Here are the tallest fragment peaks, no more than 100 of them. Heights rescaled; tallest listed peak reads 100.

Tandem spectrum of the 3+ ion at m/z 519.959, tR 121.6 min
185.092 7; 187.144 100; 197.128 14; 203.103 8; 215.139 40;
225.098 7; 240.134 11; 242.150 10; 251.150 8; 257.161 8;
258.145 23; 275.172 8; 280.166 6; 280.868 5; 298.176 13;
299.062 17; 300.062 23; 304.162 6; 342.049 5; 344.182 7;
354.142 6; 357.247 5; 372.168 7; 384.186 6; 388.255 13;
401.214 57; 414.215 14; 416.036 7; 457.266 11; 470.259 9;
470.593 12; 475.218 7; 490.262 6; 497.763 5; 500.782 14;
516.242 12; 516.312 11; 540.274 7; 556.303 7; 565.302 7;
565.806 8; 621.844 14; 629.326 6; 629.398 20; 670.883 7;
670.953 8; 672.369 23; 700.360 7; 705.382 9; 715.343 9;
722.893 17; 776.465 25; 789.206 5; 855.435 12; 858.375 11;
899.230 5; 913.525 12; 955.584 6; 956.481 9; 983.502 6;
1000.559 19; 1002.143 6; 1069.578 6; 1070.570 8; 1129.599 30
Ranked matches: {"LTTIESHFLQLQK": "very high, 99%"}
Modifications: none; Share of listed intensity explained: 59%; Bond coverage: 11 of 12; Species: Chlorobaculum tepidum; Measured neutral mass: 1556.855 Da; Residues whose order the peaks leave open: Q12-K13
Peak annotations: 187.144 is a(2)+, 215.139 is b(2)+, 1129.599 is y(9)+, 776.465 is y(6)+, 672.369 is y(11)++, 258.145 is y(2)-NH3+, 629.398 is y(5)+, 1000.559 is y(8)+, 722.893 is y(12)++, 500.782 is y(8)++, 197.128 is b(2)-H2O+, 621.844 is y(10)++, 298.176 is b(3)-H2O+, 388.255 is y(3)+, 913.525 is y(7)+, 516.312 is y(4)+, 457.266 is y(7)++, 242.150 is int. LQ, 203.103 is int. TT, 275.172 is y(2)+, 257.161 is y(2)-H2O+, 565.806 is y(9)++ isotope, 372.168 is int. SHF, 556.303 is y(9)-H2O++, 185.092 is int. TT-H2O, 565.302 is y(9)++, 225.098 is int. SH, 344.182 is int. TIE, 354.142 is int. ESH
Probably co-isolated: LHYWEEALDPER, charge 3, m/z 519.92; its peaks: 251.150 is b(2)+, 304.162 is y(2)+, 401.214 is y(3)+, 414.215 is b(3)+, 516.242 is y(4)+, 629.326 is y(5)+, 700.360 is y(6)+, 858.375 is b(6)+

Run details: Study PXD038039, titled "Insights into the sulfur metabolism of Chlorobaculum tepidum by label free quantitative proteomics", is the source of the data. The sample originates from Chlorobaculum tepidum TLS. Experimental condition: material: whole cell lysate; time: 40 hours post incubation. Proteolysis was carried out with trypsin. Ion dissociation was performed by HCD.